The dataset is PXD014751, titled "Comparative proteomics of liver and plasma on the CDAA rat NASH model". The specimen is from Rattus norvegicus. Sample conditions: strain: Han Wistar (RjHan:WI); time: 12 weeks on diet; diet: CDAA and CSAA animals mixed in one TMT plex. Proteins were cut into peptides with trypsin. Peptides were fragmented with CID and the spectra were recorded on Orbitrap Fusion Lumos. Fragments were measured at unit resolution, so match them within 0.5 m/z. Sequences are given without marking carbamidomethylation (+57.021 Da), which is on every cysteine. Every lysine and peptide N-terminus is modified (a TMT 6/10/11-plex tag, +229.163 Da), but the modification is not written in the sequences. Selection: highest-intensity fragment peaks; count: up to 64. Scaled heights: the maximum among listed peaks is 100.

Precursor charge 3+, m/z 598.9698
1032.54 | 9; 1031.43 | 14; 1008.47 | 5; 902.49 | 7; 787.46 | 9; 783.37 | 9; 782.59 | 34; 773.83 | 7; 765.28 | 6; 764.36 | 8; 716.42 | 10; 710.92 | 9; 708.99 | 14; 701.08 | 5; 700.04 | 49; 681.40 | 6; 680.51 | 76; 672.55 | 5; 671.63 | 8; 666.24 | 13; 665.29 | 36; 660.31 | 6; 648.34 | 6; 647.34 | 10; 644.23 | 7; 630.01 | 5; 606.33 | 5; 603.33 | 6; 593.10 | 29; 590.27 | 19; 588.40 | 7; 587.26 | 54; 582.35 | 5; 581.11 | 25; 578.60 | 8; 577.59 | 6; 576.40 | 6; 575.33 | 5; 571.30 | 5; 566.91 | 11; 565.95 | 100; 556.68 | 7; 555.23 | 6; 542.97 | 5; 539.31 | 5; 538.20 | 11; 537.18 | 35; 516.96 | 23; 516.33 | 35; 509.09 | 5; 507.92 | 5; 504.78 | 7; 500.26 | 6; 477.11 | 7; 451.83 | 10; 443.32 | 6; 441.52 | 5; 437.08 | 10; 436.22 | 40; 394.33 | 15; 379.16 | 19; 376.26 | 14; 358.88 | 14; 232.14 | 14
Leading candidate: GGVCIADEVQTGFGR, 0.99
Modifications: only the fixed ones
Intensity explained: 67%
Observed mass: 1793.888 Da
Fragment assignments:
232.14  y(2)+
358.88  b(5)++
379.16  y(3)+
394.33  b(6)++
436.22  y(4)+
437.08  y(4)+ M+1
443.32  b(3)+
451.83  b(7)++
504.78  y(9)++
516.33  b(8)++
537.18  y(5)+
538.20  y(5)+ M+1
565.95  b(9)++
593.10  precursor-H2O+++
603.33  b(4)+
647.34  y(6)-H2O+
665.29  y(6)+
666.24  y(6)+ M+1
680.51  b(11)++
700.04  b(12)-H2O++
708.99  b(12)++
716.42  b(5)+
764.36  y(7)+
782.59  b(13)++
787.46  b(6)+
902.49  b(7)+
1008.47  y(9)+
1031.43  b(8)+
1032.54  b(8)+ M+1